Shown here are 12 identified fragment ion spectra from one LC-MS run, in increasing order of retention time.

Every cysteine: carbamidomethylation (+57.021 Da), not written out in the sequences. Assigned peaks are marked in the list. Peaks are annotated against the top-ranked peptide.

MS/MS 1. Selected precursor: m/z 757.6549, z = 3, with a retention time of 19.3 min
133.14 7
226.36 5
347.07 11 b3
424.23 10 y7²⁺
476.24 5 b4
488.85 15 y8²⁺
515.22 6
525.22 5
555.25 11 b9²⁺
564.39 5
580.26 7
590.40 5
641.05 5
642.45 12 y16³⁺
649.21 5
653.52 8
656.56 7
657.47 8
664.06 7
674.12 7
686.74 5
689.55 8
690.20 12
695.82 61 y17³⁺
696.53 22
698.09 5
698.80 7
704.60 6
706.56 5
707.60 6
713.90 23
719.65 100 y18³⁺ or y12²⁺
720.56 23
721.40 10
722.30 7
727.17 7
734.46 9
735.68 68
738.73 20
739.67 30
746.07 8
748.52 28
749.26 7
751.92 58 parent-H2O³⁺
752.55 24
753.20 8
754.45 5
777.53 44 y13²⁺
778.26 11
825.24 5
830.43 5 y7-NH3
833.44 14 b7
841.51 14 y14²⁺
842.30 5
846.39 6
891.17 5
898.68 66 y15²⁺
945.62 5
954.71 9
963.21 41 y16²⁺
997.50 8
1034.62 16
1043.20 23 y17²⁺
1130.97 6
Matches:
  DACENKDIYGEEGQGNCRR: 99%
Chemical formula: C88H139N31O36S2
Taxon: Methylorubrum extorquens
Order not fixed by the main ion series: D1-A2, I8-Y9, G10-E11, G13-R19

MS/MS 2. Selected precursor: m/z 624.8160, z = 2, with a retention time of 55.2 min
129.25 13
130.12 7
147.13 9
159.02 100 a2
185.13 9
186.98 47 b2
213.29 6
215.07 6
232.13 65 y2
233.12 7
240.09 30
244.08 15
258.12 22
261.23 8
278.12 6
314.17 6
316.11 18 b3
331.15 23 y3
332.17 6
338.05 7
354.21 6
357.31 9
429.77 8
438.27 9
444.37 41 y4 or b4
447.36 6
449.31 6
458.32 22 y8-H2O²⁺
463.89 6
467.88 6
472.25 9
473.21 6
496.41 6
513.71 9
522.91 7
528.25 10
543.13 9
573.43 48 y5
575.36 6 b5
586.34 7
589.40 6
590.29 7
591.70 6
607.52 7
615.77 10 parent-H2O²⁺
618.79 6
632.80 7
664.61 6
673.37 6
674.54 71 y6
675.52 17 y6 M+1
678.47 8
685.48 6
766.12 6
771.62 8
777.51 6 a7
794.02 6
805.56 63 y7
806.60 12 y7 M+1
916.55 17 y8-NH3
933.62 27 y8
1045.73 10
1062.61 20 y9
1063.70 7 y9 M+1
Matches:
  SVEQMTELVGR: 99%
Chemical formula: C51H89N15O19S
Taxon: Methylorubrum extorquens
Order not fixed by the main ion series: S1-V2, E7-L8, G10-R11

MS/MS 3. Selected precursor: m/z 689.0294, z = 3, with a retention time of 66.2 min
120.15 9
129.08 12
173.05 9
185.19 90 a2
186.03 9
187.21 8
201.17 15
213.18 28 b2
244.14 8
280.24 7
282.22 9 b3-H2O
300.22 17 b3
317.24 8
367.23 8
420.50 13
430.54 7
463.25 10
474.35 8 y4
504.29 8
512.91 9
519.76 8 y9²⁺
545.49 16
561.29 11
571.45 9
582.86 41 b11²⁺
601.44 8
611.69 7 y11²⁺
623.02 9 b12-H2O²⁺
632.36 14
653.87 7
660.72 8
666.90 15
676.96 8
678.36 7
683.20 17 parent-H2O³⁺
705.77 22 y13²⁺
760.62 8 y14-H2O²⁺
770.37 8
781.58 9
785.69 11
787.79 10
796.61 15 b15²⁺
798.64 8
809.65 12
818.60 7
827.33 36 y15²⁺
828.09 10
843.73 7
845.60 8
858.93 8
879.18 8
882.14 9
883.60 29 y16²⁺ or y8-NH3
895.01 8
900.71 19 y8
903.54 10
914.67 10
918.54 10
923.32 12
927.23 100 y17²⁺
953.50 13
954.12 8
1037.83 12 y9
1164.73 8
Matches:
  VLSLDQSTALHPSELPMAR: 90%
Chemical formula: C89H149N25O29S
Order not fixed by the main ion series: V1-L2, D5-Q6, S7-T8, A9-L10, P12-L15, P16-R19

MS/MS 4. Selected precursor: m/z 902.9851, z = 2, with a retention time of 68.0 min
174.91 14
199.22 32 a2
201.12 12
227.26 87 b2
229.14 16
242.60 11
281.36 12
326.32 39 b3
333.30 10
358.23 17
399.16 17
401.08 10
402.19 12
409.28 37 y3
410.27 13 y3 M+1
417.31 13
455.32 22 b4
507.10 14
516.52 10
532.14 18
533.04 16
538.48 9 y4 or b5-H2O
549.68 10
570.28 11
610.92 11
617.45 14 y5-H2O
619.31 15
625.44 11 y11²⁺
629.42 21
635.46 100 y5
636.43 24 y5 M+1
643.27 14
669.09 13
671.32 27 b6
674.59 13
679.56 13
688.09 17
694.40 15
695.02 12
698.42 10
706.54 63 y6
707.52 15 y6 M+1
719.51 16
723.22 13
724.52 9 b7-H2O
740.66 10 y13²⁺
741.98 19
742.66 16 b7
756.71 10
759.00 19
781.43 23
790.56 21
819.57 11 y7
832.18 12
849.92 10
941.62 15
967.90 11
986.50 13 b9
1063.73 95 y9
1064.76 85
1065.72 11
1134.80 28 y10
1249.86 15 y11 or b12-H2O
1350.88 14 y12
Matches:
  ILVETDAPFLAPEPHR: 99%
Chemical formula: C83H129N21O24
Taxon: Methylorubrum extorquens
Order not fixed by the main ion series: P8-F9, P12-E13, P14-R16

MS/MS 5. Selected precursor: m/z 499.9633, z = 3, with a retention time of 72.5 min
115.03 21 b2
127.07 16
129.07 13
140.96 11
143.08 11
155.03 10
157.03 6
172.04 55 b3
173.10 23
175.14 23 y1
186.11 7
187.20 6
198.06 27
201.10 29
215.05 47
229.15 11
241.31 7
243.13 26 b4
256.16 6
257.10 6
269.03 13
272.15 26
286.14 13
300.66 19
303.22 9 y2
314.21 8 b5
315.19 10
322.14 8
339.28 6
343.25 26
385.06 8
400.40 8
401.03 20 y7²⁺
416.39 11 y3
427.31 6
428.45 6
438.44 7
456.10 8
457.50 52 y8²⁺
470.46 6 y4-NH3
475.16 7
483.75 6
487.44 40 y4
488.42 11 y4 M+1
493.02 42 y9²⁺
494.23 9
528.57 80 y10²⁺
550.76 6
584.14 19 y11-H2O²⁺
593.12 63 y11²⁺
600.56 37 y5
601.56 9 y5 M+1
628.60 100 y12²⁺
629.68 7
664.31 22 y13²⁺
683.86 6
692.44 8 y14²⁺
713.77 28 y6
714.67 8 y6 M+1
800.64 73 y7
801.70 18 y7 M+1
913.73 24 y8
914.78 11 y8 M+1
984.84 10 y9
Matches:
  GGGAAEAALSLLAIKR: 99%
Chemical formula: C65H116N20O20
Taxon: Methylorubrum extorquens
Order not fixed by the main ion series: none

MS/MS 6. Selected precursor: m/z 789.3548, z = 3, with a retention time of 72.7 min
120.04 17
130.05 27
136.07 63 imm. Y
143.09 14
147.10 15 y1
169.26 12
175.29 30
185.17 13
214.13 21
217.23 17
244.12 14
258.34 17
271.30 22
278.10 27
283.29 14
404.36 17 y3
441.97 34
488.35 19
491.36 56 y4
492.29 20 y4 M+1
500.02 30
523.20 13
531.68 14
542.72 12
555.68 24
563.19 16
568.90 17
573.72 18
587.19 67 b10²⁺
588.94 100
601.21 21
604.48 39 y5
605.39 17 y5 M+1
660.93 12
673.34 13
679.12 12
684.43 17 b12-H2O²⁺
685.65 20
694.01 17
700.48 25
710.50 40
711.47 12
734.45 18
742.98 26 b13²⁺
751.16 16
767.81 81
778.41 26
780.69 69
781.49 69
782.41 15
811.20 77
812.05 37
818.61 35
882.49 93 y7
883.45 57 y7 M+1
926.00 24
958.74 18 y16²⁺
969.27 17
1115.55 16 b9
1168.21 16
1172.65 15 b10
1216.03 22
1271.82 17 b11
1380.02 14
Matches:
  TPHDEWDYAGVNVMM[Oxidation]LSEQK: 85%
  TPHDEWDYAGVNVM[Oxidation]MLSEQK: 15%
Chemical formula: C102H152N26O35S2
Order not fixed by the main ion series: T1-D4, E5-A9, N12-V13, M14-M15, E18-Q19

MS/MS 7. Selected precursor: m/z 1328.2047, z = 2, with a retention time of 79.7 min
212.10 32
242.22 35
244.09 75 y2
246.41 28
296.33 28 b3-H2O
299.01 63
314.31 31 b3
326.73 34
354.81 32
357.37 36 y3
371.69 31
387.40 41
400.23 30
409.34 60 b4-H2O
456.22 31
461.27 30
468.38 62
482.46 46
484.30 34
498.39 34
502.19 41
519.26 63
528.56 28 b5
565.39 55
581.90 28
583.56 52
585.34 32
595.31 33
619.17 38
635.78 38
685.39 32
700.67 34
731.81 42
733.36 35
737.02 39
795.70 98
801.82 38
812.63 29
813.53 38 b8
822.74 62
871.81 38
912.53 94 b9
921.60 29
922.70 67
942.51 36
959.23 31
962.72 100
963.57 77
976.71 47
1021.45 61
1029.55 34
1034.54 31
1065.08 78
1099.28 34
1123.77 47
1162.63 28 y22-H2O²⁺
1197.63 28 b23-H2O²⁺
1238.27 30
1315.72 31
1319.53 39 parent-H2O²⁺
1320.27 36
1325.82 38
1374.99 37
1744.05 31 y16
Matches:
  LVTLTADVVSAYVSNNHVQSAELPK: 90%
Chemical formula: C117H191N31O39
Taxon: Methylorubrum extorquens
Order not fixed by the main ion series: L1-T3, L4-T5, A6-V8, S10-E22, P24-K25

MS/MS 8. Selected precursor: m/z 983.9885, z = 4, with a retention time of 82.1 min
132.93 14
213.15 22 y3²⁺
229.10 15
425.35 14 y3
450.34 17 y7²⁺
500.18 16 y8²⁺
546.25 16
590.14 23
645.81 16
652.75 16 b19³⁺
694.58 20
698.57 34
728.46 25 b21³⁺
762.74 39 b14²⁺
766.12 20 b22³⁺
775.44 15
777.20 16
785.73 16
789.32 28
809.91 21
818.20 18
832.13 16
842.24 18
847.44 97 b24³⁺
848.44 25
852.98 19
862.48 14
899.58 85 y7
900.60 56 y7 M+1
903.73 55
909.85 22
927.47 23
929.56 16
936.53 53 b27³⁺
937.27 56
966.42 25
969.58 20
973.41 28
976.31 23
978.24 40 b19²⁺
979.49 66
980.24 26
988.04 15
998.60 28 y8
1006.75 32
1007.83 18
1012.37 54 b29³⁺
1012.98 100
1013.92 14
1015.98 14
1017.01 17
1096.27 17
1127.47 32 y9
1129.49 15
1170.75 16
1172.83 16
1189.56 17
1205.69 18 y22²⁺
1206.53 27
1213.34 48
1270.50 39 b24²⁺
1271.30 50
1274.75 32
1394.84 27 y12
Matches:
  RGESPFSVDANLLHASSEGKVLEDPAVEVPDYVYSR: 90%
Chemical formula: C173H266N46O59
Taxon: Methylorubrum extorquens
Order not fixed by the main ion series: R1-H14, A15-G19, K20-V21, E23-D24, P25-V27, P30-V33, Y34-R36

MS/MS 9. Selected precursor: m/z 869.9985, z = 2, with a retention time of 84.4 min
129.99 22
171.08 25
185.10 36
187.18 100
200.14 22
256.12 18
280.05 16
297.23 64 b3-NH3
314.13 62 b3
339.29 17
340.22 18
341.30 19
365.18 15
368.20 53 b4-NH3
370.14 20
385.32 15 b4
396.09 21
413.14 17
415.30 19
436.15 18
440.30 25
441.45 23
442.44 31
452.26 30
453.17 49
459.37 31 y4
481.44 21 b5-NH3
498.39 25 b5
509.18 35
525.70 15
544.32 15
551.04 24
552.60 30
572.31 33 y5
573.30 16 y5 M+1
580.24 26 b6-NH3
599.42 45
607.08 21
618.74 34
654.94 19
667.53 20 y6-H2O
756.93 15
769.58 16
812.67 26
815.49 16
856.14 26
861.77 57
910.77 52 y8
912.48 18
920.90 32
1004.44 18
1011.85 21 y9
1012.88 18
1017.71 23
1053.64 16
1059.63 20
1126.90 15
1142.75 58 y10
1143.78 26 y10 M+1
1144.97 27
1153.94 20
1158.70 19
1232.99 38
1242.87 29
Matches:
  QGQALVMTPQLLQAIK: 99%
Chemical formula: C77H135N21O22S
Order not fixed by the main ion series: Q1-Q3, P9-L11, Q13-K16

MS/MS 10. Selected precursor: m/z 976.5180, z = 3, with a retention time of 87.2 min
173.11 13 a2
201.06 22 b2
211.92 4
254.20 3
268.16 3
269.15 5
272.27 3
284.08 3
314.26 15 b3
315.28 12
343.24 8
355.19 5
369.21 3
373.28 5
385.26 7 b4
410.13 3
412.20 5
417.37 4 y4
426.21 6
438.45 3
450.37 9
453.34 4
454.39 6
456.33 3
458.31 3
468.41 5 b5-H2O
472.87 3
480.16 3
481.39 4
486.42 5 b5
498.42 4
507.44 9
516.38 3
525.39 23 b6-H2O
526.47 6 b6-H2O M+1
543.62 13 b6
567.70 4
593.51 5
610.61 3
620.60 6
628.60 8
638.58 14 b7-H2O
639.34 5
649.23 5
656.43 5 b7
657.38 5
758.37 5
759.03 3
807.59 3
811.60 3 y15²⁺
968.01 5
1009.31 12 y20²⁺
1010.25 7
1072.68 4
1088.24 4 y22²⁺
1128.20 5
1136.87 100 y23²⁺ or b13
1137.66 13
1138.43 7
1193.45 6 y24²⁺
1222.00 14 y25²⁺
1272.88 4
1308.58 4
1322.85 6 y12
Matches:
  TVIATGLPASPGAAVGEIVFNSEEAEAAKK: 99%
Chemical formula: C129H211N33O44
Order not fixed by the main ion series: T1-V2, A9-S10, P11-V15, G16-I18, V19-E26, A27-K30

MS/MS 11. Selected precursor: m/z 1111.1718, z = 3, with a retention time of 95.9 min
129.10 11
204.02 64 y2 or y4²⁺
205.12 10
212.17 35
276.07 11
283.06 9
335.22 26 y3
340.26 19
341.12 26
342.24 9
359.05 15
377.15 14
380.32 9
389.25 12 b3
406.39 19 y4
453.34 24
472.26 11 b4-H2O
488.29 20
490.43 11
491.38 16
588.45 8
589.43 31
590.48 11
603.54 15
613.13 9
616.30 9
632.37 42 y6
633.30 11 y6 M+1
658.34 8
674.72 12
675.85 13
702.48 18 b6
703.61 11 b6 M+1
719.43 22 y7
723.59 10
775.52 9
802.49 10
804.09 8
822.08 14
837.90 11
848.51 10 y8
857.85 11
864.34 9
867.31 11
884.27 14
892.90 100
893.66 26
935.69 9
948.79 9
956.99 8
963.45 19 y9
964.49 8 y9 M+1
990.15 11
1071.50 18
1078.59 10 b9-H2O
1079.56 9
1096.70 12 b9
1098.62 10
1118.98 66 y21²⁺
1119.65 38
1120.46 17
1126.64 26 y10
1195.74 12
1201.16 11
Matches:
  ICDTLVCAYPNAGLPNEFGLYDESPEAMGK: 90%
Chemical formula: C145H219N35O49S3
Taxon: Methylorubrum extorquens
Order not fixed by the main ion series: I1-D3, T4-V6, C7-Y9, P10-L20, P25-E26, M28-K30

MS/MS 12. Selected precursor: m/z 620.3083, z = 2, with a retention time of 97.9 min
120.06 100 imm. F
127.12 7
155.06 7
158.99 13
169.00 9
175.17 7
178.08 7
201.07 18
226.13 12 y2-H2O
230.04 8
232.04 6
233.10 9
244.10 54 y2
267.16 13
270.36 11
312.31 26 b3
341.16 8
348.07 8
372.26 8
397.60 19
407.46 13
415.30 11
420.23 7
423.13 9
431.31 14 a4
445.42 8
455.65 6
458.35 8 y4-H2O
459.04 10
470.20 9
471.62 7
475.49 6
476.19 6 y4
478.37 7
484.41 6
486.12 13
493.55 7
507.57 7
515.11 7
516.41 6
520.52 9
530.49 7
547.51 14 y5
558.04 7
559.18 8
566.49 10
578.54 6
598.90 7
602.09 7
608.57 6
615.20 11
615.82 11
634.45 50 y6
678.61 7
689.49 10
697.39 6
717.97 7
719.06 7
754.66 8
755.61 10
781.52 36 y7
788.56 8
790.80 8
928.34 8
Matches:
  [Gln->pyro-Glu]-QSLFFSATMPK: 99%
Chemical formula: C58H86N12O16S
Taxon: Methylorubrum extorquens
Order not fixed by the main ion series: Q1-L3, T8-M9, P10-K11

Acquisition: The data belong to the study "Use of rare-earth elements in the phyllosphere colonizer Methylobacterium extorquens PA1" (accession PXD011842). Sample origin: Methylorubrum extorquens PA1. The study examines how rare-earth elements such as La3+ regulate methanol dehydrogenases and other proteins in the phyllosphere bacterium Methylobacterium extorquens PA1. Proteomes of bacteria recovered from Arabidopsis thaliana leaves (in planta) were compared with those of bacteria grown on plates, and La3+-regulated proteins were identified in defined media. Experimental condition: strain: PA1; material: bacterial cells. Digest: trypsin. Fragmentation was carried out by HCD, with Orbitrap Fusion as the instrument. Fragment m/z values are accurate only to about 0.5.